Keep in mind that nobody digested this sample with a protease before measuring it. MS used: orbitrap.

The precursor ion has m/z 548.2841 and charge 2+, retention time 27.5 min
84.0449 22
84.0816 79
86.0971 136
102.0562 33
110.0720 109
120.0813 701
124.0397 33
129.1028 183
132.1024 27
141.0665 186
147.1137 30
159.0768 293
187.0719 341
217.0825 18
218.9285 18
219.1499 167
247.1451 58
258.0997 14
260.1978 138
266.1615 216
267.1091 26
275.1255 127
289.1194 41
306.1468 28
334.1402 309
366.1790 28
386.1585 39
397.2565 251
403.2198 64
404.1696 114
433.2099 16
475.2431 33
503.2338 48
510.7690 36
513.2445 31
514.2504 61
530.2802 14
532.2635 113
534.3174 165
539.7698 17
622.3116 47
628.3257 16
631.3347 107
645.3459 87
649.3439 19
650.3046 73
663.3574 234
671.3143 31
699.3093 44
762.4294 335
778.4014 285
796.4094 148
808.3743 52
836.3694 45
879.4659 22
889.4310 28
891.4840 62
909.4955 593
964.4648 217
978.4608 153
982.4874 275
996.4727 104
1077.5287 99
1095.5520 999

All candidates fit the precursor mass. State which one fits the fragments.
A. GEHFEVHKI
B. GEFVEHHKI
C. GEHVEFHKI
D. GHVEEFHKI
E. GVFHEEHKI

B, namely GEFVEHHKI. Matched fragment ions of the b and y series: 8 for A, 13 for B, 8 for C, 6 for D and 6 for E.

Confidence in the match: 99%
Matched peaks: 132.1024: y_1; 260.1978: y_2; 397.2565: y_3; 534.3174: y_4; 663.3574: y_5; 762.4294: y_6; 909.4955: y_7; 187.0719: b_2; 334.1402: b_3; 433.2099: b_4; 699.3093: b_6; 836.3694: b_7; 964.4648: b_8; 645.3459: y_5-H2O; 891.4840: y_7-H2O; 510.7690: y_8-H2O^2; 159.0768: a_2; 306.1468: a_3; 671.3143: a_6; 808.3743: a_7; 539.7698: parent-NH3^2; 219.1499: FV-CO internal; 247.1451: FV internal; 266.1615: HK internal; 267.1091: EH internal; 275.1255: HH internal; 366.1790: VEH internal; 386.1585: EHH-H2O internal; 403.2198: HHK internal; 404.1696: EHH internal; 503.2338: VEHH internal; 513.2445: FVEH internal; 532.2635: EHHK internal; 84.0449: E-H2O immonium; 84.0816: K-NH3 immonium; 86.0971: L/I immonium; 102.0562: E immonium; 110.0720: H immonium; 120.0813: F immonium